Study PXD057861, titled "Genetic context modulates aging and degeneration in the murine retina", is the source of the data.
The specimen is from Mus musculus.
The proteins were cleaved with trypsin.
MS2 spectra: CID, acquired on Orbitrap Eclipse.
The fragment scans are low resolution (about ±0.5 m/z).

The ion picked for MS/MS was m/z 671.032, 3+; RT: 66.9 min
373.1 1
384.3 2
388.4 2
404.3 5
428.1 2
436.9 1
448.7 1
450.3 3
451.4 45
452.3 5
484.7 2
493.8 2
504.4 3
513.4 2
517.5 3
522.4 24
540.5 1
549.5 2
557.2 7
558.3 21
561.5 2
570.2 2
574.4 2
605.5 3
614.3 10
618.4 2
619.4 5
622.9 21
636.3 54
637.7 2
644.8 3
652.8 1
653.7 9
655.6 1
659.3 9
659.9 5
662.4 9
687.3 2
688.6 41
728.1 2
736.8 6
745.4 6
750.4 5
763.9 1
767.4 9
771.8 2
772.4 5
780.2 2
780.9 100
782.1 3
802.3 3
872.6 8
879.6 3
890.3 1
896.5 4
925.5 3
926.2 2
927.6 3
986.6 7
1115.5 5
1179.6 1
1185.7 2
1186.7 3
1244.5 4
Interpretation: [+304.2071]-VLGNPSNEEMNAK[+304.2071] 0.99
Modified residues: a TMTpro tag on the N-terminus and a TMTpro tag on K13 | Explained intensity: 77% | Bonds covered: 10 of 12 | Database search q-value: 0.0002 | Protein's organism: Mus musculus | Measured neutral mass: 2010.074 Da
Annotated peaks:
373.1 1 ?
384.3 2 ?
388.4 2 ?
404.3 5 b1
428.1 2 ?
436.9 1 ?
448.7 1 ?
450.3 3 ?
451.4 45 y1
452.3 5 y1 M+1
484.7 2 ?
493.8 2 ?
504.4 3 ?
513.4 2 ?
517.5 3 b2
522.4 24 y2
540.5 1 ?
549.5 2 ?
557.2 7 ?
558.3 21 b8++
561.5 2 ?
570.2 2 ?
574.4 2 ?
605.5 3 ?
614.3 10 ?
618.4 2 ?
619.4 5 y3-NH3
622.9 21 b9++
636.3 54 y3
637.7 2 ?
644.8 3 ?
652.8 1 ?
653.7 9 y9-H2O++ or y9-NH3++
655.6 1 ?
659.3 9 ?
659.9 5 ?
662.4 9 y9++
687.3 2 ?
688.6 41 b4 or b10++
728.1 2 ?
736.8 6 ?
745.4 6 b11++
750.4 5 y4-NH3
763.9 1 ?
767.4 9 y4
771.8 2 ?
772.4 5 ?
780.2 2 ?
780.9 100 b12++
782.1 3 ?
802.3 3 ?
872.6 8 b6
879.6 3 y5-NH3
890.3 1 ?
896.5 4 y5
925.5 3 ?
926.2 2 ?
927.6 3 ?
986.6 7 b7
1115.5 5 b8
1179.6 1 ?
1185.7 2 ?
1186.7 3 ?
1244.5 4 b9